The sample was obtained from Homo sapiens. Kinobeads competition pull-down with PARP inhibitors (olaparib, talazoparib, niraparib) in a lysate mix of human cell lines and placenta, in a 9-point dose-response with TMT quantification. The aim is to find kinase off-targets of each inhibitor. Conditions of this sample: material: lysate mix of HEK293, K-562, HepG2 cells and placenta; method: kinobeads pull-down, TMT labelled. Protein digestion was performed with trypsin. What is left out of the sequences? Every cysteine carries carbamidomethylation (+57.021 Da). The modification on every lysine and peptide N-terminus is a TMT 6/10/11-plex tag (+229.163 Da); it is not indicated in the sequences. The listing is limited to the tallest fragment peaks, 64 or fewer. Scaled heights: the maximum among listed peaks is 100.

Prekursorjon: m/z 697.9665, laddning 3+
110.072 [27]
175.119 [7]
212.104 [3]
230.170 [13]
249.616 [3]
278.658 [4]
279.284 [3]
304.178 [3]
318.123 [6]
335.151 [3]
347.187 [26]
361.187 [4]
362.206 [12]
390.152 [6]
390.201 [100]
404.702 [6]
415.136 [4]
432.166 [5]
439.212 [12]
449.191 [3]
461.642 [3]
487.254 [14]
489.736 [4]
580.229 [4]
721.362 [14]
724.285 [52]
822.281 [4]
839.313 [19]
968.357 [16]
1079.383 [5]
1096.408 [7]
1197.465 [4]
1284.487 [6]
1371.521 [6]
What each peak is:
175.119 → y1 +R
335.151 → y2 +C
449.191 → y3 +N
580.229 → y4 +M
724.285 → y6 +GS
839.313 → y7 +D
968.357 → y8 +E
1096.408 → y9 +Q
1197.465 → y10 +T
1284.487 → y11 +S
1371.521 → y12 +S
390.201 → b1 +C
487.254 → b2 +P
721.362 → b4 +PH
361.187 → b4++
404.702 → b5++ +S
318.123 → y2-NH3
432.166 → y3-NH3
822.281 → y7-NH3
1079.383 → y9-NH3
439.212 → b6-H2O++
489.736 → b7-H2O++
362.206 → a1
110.072 → Imm-H
230.170 → cleaved tag
Candidate sequences: {"CPPHSSTQEDGSMNCR": 0.99}
PTMs: only the fixed ones
Chemical formula: C78[13C]4H131N26[15N]O31S3
Calculated monoisotopic mass: 2090.8771 Da
Bond coverage: 13 of 15
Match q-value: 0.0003
From protein: Ephrin type-A receptor 3 (EPHA3, P29320)
Position in protein: 290-305
Species: Homo sapiens
Neutral mass: 2090.878 Da
Order taken from the database: P3-H4, G11-S12